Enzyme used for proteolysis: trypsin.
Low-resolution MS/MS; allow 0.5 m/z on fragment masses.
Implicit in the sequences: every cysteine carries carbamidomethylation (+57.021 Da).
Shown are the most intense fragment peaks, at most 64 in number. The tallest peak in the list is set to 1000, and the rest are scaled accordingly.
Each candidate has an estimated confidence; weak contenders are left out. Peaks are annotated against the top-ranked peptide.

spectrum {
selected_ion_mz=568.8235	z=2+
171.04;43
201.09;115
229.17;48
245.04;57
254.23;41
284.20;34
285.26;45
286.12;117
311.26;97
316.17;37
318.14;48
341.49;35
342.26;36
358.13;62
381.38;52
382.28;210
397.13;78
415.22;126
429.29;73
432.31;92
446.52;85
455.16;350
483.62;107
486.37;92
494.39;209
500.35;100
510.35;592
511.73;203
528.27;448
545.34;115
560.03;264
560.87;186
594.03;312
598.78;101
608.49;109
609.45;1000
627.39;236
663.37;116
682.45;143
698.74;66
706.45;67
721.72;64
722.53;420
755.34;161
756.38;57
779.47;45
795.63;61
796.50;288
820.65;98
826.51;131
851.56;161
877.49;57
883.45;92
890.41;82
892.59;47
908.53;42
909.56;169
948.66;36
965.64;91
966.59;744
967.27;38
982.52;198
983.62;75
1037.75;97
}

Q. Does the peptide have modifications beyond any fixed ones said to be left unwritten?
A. Yep: a heavy SILAC label on K11.

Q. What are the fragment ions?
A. y2 +VK[Label:13C(6)15N(2)] at 254.23, y3 +G at 311.26, y4 +A at 382.28, y5 +Q at 510.35, y6 +V at 609.45, y7 +L at 722.53, y8 +E at 851.56, y9 +D at 966.59, y10 +A at 1037.75, b2 +VA at 171.04, b3 +D at 286.12, b4 +E at 415.22, b5 +L at 528.27, b6 +V at 627.39, b7 +Q at 755.34, b8 +A at 826.51, b9 +G at 883.45, b10 +V at 982.52, y9-H2O at 948.66, b4-H2O at 397.13, a5 at 500.35, parent-H2O^2+ at 560.03, b7 isotope at 756.38, b10 isotope at 983.62

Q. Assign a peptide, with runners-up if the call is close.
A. VADELVQAGVK[Label:13C(6)15N(2)] [near certain, 99%]

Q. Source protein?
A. Redox-sensing transcriptional repressor Rex (rex, A6QIP3), residues 162 to 172.

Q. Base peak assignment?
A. The ion y6 accounts for m/z 609.45: the last 6 residues (VQAGVK), charge 1+.